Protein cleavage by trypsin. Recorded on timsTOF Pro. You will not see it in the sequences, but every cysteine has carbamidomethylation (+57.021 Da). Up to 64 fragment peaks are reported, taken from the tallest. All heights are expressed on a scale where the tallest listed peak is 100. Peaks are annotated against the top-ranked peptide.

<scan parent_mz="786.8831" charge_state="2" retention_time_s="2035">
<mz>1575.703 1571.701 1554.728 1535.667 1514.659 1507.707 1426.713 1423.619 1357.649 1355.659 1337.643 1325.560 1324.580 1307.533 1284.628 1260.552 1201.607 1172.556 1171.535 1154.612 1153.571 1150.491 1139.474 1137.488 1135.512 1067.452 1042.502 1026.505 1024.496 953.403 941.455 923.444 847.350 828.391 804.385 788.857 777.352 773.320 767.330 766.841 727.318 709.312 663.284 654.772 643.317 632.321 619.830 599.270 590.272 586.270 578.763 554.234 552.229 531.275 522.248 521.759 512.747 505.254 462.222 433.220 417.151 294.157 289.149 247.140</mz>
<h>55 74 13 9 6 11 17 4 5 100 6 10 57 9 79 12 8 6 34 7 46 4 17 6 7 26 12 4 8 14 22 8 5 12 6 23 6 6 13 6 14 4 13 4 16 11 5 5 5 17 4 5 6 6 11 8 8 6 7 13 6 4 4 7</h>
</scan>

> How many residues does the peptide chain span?
A total of 15 residues.

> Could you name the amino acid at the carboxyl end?
Glutamine, Q.

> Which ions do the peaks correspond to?
289.149	y3
531.275	y5
632.321	y6
599.270	b6
727.318	b7
941.455	b9
1042.502	b10
1171.535	b11
1284.628	b12
1355.659	b13
1426.713	b14
1357.649	y13-17
709.312	b7-18
923.444	b9-18
1024.496	b10-18
1337.643	b13-18

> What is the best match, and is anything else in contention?
* TPAEEAQTLTELAAQ | 98%

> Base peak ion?
That peak, m/z 1355.659, is b13: the first 13 residues (TPAEEAQTLTELA), charge 1+.

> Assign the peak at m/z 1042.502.
The m/z 1042.502 peak is b10, meaning the first 10 residues (TPAEEAQTLT), charge 1+.

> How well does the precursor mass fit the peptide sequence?
Error in ppm: -10.3 (calculated m/z 786.8912).

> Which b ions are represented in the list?
b6, b7, b9, b10, b11, b12, b13 and b14.